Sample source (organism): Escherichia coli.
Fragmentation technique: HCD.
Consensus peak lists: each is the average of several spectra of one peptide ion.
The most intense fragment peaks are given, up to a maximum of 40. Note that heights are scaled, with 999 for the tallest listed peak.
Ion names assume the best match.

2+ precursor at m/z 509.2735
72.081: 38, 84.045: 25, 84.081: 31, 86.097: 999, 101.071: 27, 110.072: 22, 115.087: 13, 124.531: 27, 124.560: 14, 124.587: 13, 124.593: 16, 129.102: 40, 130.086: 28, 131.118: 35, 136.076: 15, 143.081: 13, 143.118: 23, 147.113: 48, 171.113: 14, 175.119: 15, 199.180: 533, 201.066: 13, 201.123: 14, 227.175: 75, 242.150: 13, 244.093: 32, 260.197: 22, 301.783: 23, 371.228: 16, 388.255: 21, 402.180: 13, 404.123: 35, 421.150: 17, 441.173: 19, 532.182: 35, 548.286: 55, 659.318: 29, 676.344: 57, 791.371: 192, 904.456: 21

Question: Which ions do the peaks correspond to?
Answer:
y1 +K	147.113
y2 +L	260.197
y3 +Q	388.255
y4 +C(+57.02)	548.286
y5 +Q	676.344
y6 +D	791.371
y7 +I	904.456
b2 +LI	227.175
y1-H2O	129.102
y1-NH3	130.086
y3-NH3	371.228
y5-NH3	659.318
a2	199.180
QL internal	242.150
DQ internal	244.093
C(+57.02)QL internal	402.180
DQC(+57.02) internal	404.123
DQC(+57.02)Q internal	532.182
imm Q-NH3	84.045
imm K-NH3	84.081
imm L/I	86.097
imm Q	101.071

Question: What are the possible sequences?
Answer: LIDQC(+57.02)QLK, secure

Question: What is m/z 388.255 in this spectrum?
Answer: Identity of m/z 388.255: y3 - the last 3 residues (QLK), charge 1+.

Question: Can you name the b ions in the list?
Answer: b2.

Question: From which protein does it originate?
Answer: UDP-N-acetylenolpyruvoylglucosamine reductase (murB, P08373), residues 268 to 275.

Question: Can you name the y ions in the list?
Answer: y1, y2, y3, y4, y5, y6 and y7.